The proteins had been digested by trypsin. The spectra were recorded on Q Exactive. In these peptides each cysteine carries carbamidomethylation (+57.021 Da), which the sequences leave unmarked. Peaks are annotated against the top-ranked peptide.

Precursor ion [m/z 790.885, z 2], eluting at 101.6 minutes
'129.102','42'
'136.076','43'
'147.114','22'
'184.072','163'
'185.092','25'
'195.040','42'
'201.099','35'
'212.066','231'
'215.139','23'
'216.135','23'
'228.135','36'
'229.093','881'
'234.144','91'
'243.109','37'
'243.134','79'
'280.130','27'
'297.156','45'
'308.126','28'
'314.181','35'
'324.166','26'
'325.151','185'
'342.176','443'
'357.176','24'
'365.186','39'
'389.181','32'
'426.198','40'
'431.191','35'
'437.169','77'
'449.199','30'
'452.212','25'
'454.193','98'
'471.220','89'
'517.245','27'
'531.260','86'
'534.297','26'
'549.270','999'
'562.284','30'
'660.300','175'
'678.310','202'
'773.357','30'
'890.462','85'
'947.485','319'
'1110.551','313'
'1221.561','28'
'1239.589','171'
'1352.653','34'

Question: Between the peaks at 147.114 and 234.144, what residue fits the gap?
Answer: Gap 87.030: serine (S), residue mass 87.032.

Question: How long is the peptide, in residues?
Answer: 14 residues long.

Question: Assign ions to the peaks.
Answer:
m/z 147.11: y1
m/z 234.14: y2
m/z 452.21: y4
m/z 549.27: y5
m/z 678.31: y6
m/z 890.46: y8
m/z 947.49: y9
m/z 1110.55: y10
m/z 1239.59: y11
m/z 229.09: b2
m/z 342.18: b3
m/z 471.22: b4
m/z 129.10: y1-H2O
m/z 216.14: y2-H2O
m/z 531.26: y5-H2O
m/z 660.30: y6-H2O
m/z 212.07: b2-NH3
m/z 324.17: b3-H2O
m/z 325.15: b3-NH3
m/z 454.19: b4-NH3
m/z 201.10: a2
m/z 314.18: a3
m/z 215.14: int LE-CO
m/z 228.14: int NL
m/z 243.13: int LE
m/z 357.18: int NLE
m/z 449.20: int EYGV
m/z 136.08: Y immonium

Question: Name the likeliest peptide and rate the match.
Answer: NNLEYGVIEPAM[+15.9949]SK (98%)

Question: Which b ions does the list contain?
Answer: b2, b3 and b4.

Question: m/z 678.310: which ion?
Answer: You are looking at y6 at m/z 678.310, which corresponds to the last 6 residues (EPAMSK), charge 1+.